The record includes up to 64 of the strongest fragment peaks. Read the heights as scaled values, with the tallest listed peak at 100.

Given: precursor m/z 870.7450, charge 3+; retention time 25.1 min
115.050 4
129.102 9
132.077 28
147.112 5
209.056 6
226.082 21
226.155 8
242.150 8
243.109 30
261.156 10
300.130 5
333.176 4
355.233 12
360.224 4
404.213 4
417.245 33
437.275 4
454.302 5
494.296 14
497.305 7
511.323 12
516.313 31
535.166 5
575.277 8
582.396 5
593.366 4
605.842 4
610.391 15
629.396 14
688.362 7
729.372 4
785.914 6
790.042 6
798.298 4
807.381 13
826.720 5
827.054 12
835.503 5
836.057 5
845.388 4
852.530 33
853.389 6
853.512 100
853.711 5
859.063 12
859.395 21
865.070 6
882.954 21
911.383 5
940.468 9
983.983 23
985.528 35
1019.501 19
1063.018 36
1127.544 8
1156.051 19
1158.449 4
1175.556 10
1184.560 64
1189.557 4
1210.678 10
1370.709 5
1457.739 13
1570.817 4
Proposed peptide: NQGGESASDGHISC[Carbamidomethyl]PKPSIIGNAGEK (prob. 0.99)
Calculated mass: 2609.2140 Da
Precursor mass error: -0.3 ppm
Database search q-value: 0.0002
Observed mass: 2609.213 Da
Order not shown by the fragments: N1-Q2, G10-H11, P15-K16, P17-I19, G21-N22, G24-E25
Peak assignments: y24++ (1184.560), y21++ (1063.018), y10 (985.528), b2 (243.109), y19++ (983.983), y17++ (882.954), b2-NH3 (226.082), y23++ (1156.051), y20++ (1019.501), y14 (1457.739), y12 (1210.678), y24-H2O++ (1175.556), y1-H2O (129.102), y18++ (940.468), int(PK) (226.155), y6 (575.277), y22++ (1127.544), y7 (688.362), y15++ (785.914), precursor-NH3+++ (865.070), y24+++ (790.042), y13 (1370.709), y1 (147.112), b3 (300.130), y12++ (605.842), y14++ (729.372), y3 (333.176), y4 (404.213), int(GG) (115.050), y15 (1570.817)

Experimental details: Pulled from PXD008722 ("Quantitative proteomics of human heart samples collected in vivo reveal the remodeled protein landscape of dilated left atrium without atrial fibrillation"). Biological source: Homo sapiens. The sample: material: right atrium biopsy; clinical group: mitral valve regurgitation; fraction: 1. The protease here was trypsin. The instrument was Q Exactive, and the fragmentation method was HCD.